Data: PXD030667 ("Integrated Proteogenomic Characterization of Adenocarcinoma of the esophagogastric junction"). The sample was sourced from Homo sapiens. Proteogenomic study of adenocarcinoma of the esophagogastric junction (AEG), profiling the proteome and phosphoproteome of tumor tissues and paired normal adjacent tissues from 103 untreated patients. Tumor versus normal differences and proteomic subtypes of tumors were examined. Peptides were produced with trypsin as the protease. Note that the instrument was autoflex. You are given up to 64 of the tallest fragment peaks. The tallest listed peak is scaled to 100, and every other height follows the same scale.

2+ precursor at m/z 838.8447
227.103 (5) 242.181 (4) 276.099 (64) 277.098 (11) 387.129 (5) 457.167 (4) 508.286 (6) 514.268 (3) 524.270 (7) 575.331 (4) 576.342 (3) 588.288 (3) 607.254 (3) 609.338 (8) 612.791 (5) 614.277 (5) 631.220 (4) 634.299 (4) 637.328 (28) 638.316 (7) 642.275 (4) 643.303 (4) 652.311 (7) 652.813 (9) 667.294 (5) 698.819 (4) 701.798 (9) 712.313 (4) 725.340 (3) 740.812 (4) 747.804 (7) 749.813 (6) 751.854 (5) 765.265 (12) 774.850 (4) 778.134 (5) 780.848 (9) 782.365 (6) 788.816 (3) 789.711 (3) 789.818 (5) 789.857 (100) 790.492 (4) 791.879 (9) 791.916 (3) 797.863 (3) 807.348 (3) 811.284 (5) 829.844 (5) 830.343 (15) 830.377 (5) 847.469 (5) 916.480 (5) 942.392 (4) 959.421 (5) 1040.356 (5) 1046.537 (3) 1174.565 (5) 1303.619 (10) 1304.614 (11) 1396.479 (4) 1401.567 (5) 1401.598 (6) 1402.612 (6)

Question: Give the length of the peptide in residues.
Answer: 13 residues long.

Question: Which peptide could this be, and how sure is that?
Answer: HIKEEPLS(+79.97)EEEPC(+57.02) (confident)

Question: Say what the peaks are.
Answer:
- int. EP, 227.103
- y2, 276.099
- y3-18, 387.129
- b4, 508.286
- b5, 637.328
- b11-98(2+), 652.311
- b11-98(2+) iso1, 652.813
- b12-18(2+), 740.812
- b12(2+), 749.813
- int. PLS(+79.97)EEE, 765.265
- precursor-98(2+), 789.857
- precursor-18(2+), 829.844
- precursor-17(2+), 830.343
- b7, 847.469
- b8-98, 916.480
- y8-98, 942.392
- y8, 1040.356
- b10-98, 1174.565
- b11-98, 1303.619
- b11-98 iso1, 1304.614
- b11, 1401.598
- b11 iso1, 1402.612

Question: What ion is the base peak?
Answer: Peak at m/z 789.857, assigned precursor-98(2+): the whole peptide after loss of phosphoric acid.

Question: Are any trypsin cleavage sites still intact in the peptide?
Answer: 1, located after K3.

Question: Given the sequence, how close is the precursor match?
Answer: A theoretical m/z of 838.8473 puts the error at -3.1 ppm.

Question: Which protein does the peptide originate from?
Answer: Nucleolar protein 58 (NOP58, Q9Y2X3), residues 495 to 507.